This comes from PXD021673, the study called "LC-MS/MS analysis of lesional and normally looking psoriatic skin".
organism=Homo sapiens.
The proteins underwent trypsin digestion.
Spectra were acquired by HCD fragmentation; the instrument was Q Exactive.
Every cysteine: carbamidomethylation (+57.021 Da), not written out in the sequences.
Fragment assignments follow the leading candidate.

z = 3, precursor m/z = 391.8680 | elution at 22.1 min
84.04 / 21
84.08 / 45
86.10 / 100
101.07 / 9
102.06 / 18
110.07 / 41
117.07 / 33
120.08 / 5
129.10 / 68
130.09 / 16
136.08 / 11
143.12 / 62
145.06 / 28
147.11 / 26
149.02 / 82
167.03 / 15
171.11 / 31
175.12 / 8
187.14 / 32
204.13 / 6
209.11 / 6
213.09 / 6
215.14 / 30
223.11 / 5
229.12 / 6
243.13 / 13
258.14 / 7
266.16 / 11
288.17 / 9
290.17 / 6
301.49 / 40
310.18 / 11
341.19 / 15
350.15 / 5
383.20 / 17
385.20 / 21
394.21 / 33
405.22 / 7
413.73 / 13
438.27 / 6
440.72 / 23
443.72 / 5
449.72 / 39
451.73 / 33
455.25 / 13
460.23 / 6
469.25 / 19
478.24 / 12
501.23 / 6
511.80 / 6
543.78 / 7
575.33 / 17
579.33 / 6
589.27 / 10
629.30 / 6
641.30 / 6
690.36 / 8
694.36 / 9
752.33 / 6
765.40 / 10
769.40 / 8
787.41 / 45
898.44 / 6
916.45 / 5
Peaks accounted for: {"Imm-L/I": 86.10, "y1-H2O": 129.10, "Imm-K-NH3": 84.08, "y6": 787.41, "Imm-H": 110.07, "y7-H2O^2": 449.72, "a2": 117.07, "y6^2": 394.21, "b2": 145.06, "y1": 147.11, "y6-H2O^2": 385.20, "Imm-E-H2O": 84.04, "Imm-E": 102.06, "y4": 575.33, "y1-NH3": 130.09, "PDHK internal": 478.24, "Imm-Y": 136.08, "y2": 310.18, "y4^2": 288.17, "y6-H2O": 769.40, "y5": 690.36, "y9^2": 543.78, "b3": 258.14, "PDHKY internal": 641.30, "y3": 438.27, "y7-H2O": 898.44, "PDH internal": 350.15, "y7": 916.45}
Plausible peptides:
  SGLEPDHKYK (high)
Modified residues: none | Formula: C52H80N14O17 | Error: -0.4 ppm | Bonds covered: 9 of 9 | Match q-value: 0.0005 | Species: Homo sapiens | Measured neutral mass: 1172.582 Da | Peptide ends: one end was not made by the enzyme | Order taken from the database: none